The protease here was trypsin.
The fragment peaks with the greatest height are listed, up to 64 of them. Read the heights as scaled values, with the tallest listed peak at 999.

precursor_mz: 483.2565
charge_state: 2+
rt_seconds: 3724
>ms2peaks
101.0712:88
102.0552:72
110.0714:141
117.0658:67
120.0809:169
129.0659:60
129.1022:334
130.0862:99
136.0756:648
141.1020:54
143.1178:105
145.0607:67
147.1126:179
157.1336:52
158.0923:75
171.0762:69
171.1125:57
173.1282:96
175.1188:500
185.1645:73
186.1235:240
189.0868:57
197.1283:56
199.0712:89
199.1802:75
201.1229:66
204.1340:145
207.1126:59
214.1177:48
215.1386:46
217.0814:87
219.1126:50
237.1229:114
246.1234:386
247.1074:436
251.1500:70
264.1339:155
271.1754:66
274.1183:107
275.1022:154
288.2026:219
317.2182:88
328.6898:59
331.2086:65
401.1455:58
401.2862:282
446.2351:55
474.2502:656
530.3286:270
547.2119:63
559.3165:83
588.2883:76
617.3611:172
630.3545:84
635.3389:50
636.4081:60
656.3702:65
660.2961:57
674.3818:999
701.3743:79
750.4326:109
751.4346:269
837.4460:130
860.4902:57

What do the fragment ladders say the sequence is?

The precursor's neutral mass is 964.498 Da, given m/z 483.2565 and charge 2+.

Reading the y ions from the C-terminus, with water plus a proton (19.018) as the start:
y1 175.1188: +156.1010 = R
y2 288.2026: +113.0838 = L/I
y3 401.2862: +113.0836 = L/I
y4 530.3286: +129.0424 = E
y5 617.3611: +87.0325 = S
y6 674.3818: +57.0207 = G
y7 837.4460: +163.0642 = Y
MH+ minus the last y ion: 128.06 = Q

Result: QYGSEILR, 964.498 Da (calculated). Telling L from I takes more than these masses.

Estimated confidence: near certain
Marked peaks: 101.0712 a1, 102.0552 immonium E, 117.0658 GS-CO internal, 136.0756 immonium Y, 145.0607 GS internal, 158.0923 y1-NH3, 175.1188 y1, 189.0868 SE-CO internal, 199.0712 SE-H2O internal, 217.0814 SE internal, 264.1339 a2, 271.1754 y2-NH3, 274.1183 b2-H2O, 275.1022 b2-NH3, 288.2026 y2, 328.6898 y6-H2O++, 401.2862 y3, 474.2502 precursor-H2O++, 530.3286 y4, 547.2119 b5-H2O, 617.3611 y5, 656.3702 y6-H2O, 660.2961 b6-H2O, 674.3818 y6, 837.4460 y7